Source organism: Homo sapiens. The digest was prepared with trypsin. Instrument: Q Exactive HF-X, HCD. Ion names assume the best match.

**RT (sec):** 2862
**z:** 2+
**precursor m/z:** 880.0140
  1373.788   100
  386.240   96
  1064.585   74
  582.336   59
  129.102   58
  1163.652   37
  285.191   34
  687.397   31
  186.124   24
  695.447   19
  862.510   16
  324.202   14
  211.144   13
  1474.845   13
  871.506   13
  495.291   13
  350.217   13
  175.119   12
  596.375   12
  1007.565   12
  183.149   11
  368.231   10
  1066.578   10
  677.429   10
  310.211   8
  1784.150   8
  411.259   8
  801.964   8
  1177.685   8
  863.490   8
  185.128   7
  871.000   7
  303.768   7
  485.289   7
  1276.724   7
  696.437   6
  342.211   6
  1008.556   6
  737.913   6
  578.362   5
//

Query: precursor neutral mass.
1758.013 Da, from (m/z − 1.00728) × 2.

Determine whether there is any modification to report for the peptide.
No, none to report.

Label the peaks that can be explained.
- 175.119: y1
- 485.289: y5
- 582.336: y6
- 1007.565: y10
- 1064.585: y11
- 1163.652: y12
- 1276.724: y13
- 1373.788: y14
- 687.397: y14^2+
- 1474.845: y15
- 737.913: y15^2+
- 801.964: y16^2+
- 285.191: b3
- 386.240: b4
- 596.375: b6
- 695.447: b7
- 1177.685: b12
- 368.231: b4-H2O
- 578.362: b6-H2O
- 677.429: b7-H2O
- 862.510: b9-H2O
- 863.490: b9-NH3
- 129.102: a2
- 871.000: precursor-H2O^2+
- 871.506: precursor-NH3^2+
- 183.149: int. PI-CO
- 186.124: int. GK
- 211.144: int. PI
- 310.211: int. PIV
- 411.259: int. TPIV
- 495.291: int. PIVGQ

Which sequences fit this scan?
VGKTPIVGQPSIPGGPVR 99%

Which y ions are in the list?
y1, y5, y6, y10, y11, y12, y13, y14, y15 and y16.

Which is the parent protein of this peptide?
Alpha-2-HS-glycoprotein (AHSG, P12763, Bos taurus), residues 331 to 348.

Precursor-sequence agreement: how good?
The mass error is -1.0 ppm, as the calculated m/z is 880.0149.

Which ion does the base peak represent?
m/z 1373.788 is identified as y14, representing the last 14 residues (PIVGQPSIPGGPVR), charge 1+.